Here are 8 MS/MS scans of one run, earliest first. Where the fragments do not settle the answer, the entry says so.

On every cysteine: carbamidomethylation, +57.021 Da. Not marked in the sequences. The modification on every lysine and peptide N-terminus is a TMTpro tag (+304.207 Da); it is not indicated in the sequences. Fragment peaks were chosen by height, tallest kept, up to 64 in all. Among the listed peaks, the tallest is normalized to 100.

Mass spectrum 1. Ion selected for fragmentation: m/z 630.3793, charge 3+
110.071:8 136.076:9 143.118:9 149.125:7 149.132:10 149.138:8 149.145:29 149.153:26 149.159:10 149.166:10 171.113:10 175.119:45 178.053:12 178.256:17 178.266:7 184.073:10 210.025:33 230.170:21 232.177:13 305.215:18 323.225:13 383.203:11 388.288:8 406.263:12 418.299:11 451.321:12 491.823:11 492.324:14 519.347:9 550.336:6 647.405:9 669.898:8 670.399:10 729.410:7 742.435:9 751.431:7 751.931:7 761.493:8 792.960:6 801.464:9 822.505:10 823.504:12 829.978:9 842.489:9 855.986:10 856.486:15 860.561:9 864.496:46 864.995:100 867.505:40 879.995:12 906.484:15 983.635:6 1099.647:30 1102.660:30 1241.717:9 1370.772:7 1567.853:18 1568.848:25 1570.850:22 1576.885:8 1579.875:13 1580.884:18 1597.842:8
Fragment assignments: 175.119 y1, 550.336 y4, 491.823 y5^2, 1241.717 y8, 406.263 b1, 519.347 b2, 647.405 b3, 906.484 b6, 669.898 b7^2, 751.431 b8^2, 136.076 imm Y, 305.215 whole tag, 492.324 y5^2 isotope, 670.399 b7^2 isotope, 751.931 b8^2 isotope
Proposed sequence: TLQSGDKYVLR as its M+1 isotope [confident]
PTMs: only the fixed ones | Cleavages seen: 7 of 10 | Order not fixed by the main ion series: S4-D6, V9-L10

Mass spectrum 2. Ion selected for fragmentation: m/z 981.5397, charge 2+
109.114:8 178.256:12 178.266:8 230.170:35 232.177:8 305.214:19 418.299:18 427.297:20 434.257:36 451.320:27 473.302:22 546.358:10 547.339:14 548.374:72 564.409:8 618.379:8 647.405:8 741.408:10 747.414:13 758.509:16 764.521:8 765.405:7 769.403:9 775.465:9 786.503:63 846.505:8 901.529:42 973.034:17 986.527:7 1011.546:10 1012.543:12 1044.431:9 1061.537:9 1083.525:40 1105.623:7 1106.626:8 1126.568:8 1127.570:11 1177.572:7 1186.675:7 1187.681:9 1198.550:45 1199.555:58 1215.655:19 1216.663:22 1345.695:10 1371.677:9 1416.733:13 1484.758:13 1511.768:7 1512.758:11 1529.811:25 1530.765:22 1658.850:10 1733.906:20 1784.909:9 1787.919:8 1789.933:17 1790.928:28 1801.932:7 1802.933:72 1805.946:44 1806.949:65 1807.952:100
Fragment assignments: 451.320 y1, 564.409 y2, 764.521 y4, 901.529 y5, 1215.655 y8, 434.257 b1, 547.339 b2, 618.379 b3, 747.414 b4, 1061.537 b7, 1198.550 b8, 1511.768 b11, 1127.570 y7-17, 973.034 parent-17^2, 305.214 whole tag, 1199.555 b8 isotope, 1216.663 y8 isotope
Proposed sequence: ELAEAQDDSILK and a sodium ion in place of a proton (+21.982 Da), position not fixed by the fragments [probable]

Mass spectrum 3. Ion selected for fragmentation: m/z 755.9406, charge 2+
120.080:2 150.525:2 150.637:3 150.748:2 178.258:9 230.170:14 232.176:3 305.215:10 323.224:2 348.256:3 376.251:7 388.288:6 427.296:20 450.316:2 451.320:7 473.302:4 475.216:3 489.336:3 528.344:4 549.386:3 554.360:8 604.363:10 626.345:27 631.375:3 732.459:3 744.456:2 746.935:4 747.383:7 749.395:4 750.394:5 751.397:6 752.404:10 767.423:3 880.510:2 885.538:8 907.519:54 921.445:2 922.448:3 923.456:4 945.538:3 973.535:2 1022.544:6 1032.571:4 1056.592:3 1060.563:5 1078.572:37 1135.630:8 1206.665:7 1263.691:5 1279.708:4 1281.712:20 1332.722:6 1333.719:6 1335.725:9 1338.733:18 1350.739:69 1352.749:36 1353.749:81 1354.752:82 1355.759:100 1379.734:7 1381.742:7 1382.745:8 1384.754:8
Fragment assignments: nothing assigned
Proposed sequence: unknown

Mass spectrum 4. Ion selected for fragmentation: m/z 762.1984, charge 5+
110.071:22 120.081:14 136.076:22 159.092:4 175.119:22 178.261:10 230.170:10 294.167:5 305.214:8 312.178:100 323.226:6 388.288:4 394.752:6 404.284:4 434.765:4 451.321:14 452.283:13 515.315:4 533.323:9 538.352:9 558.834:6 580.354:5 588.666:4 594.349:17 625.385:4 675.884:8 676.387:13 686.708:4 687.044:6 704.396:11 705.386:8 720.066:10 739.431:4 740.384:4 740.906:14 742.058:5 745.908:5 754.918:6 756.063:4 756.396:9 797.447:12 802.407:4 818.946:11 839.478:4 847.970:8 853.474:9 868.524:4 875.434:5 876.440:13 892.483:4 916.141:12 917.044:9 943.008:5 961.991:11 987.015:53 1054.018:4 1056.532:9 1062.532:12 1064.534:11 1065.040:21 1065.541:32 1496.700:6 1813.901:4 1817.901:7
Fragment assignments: 451.321 y1, 538.352 y2, 625.385 y3, 739.431 y4, 853.474 y5, 961.991 y14^2, 515.315 b3^2, 558.834 b4^2, 594.349 b5^2, 675.884 b6^2, 704.396 b7^2, 754.918 b8^2, 818.946 b9^2, 892.483 b10^2, 943.008 b11^2, 745.908 b8-18^2, 1062.532 b13-18^2, 110.071 imm H, 120.081 imm F, 136.076 imm Y, 305.214 whole tag, 676.387 b6^2 isotope
Proposed sequence: KYESAYGTQFTPCQLLLDHANNSSK, carrying a sodium ion in place of a proton (+21.982 Da) at an undetermined site [probable]

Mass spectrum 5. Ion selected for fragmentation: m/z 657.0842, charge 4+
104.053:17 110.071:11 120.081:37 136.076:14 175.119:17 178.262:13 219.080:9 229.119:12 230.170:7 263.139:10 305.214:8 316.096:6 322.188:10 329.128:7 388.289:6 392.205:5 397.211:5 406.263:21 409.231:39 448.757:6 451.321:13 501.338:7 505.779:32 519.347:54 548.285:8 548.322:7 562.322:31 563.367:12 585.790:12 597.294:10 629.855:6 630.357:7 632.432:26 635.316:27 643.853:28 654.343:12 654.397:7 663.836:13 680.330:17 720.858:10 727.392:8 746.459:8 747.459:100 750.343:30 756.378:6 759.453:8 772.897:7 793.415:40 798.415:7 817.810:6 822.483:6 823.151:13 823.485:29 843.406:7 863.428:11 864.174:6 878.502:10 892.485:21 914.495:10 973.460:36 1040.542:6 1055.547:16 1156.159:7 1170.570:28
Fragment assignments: 175.119 y1, 322.188 y2, 548.285 y4, 635.316 y5, 750.343 y6, 863.428 y7, 759.453 b4, 448.757 b5^2, 505.779 b6^2, 562.322 b7^2, 643.853 b8^2, 878.502 b5-18, 329.128 internal-PCA, 110.071 imm H, 120.081 imm F, 136.076 imm Y, 305.214 whole tag
Proposed sequence: GHFLHNIYPCAFIDSPEFR as its M+1 isotope [confident]
PTMs: only the fixed ones | Cleavages seen: 11 of 18 | Order not fixed by the main ion series: G1-L4, P9-F12, P16-E17

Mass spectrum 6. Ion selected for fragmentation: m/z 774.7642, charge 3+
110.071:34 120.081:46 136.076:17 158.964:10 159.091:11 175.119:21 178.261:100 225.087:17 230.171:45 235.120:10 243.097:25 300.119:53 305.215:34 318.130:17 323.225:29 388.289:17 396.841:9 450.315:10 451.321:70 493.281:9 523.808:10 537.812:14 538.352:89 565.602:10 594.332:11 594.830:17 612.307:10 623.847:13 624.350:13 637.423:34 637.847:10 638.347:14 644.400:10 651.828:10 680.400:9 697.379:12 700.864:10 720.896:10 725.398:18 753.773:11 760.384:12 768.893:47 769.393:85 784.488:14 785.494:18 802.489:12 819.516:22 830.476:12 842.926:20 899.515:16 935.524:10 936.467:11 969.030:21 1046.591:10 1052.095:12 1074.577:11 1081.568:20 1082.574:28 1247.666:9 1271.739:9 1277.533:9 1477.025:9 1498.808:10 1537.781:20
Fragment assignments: 451.321 y1, 538.352 y2, 637.423 y3, 784.488 y4, 899.515 y5, 1046.591 y6, 1247.666 y8, 594.332 b7^2, 637.847 b8^2, 768.893 b10^2, 644.400 b3-17, 830.476 b4-17, 760.384 b10-17^2, 120.081 imm F, 159.091 imm W, 305.215 whole tag, 594.830 b7^2 isotope, 638.347 b8^2 isotope, 769.393 b10^2 isotope, 785.494 y4 isotope
Proposed sequence: RISWPENSFDFVSK as its M+2 isotope [confident]
PTMs: only the fixed ones | Cleavages seen: 8 of 13 | Order not fixed by the main ion series: R1-E6

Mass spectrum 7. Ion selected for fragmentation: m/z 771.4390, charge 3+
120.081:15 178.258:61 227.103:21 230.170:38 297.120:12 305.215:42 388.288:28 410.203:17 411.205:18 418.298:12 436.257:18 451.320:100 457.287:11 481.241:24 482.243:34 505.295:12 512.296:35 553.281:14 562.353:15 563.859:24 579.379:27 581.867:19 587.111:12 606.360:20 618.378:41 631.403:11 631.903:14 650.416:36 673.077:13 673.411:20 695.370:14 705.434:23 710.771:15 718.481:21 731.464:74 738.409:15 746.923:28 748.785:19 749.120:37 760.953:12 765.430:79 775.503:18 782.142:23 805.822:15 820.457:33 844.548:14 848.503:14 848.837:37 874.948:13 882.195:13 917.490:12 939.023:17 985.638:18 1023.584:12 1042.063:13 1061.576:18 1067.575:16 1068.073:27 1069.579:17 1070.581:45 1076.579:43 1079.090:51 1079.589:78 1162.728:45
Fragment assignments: 451.320 y1, 718.481 y4, 775.503 y5, 985.638 y7, 746.923 y11^2, 939.023 y15^2, 436.257 b1, 606.360 b3, 705.434 b4, 820.457 b5, 738.409 y11-17^2, 765.430 parent-18^3, 305.215 whole tag
Proposed sequence: MGLVDQLVEPLGPGIK with a potassium ion in place of a proton (+37.956 Da); the site is not settled [probable]

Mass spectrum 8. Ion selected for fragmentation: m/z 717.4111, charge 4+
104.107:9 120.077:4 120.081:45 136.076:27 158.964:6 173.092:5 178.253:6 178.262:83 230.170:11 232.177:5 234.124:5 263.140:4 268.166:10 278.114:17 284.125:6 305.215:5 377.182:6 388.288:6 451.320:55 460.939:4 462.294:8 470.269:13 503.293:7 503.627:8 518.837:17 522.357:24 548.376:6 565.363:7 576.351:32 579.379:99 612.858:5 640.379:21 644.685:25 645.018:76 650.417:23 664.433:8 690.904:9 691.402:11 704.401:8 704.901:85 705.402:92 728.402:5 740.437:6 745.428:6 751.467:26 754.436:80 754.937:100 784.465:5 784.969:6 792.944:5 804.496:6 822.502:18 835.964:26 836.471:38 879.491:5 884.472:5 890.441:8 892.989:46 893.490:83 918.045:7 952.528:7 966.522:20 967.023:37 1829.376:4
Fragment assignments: 451.320 y1, 522.357 y2, 579.379 y3, 650.417 y4, 751.467 y5, 822.502 y6, 462.294 b3^2, 518.837 b4^2, 576.351 b5^2, 640.379 b6^2, 704.901 b7^2, 754.436 b8^2, 835.964 b9^2, 892.989 b10^2, 966.522 b11^2, 804.496 y6-18, 745.428 b8-18^2, 884.472 b10-17^2, 173.092 internal-AT, 263.140 internal-VY, 278.114 internal-YN, 377.182 internal-VYN, 120.081 imm F, 136.076 imm Y, 305.215 whole tag, 705.402 b7^2 isotope, 754.937 b8^2 isotope, 836.471 b9^2 isotope, 893.490 b10^2 isotope, 967.023 b11^2 isotope
Proposed sequence: AKDIN(+0.98)QEVYNFLATAGAK [confident]
PTMs: deamidation on N5 | Cleavages seen: 15 of 17 | Order not fixed by the main ion series: A1-D3

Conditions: Organism(s): Mus musculus. Experimental condition: material: heart. Digestion: trypsin. Setup: Orbitrap Fusion Lumos, HCD.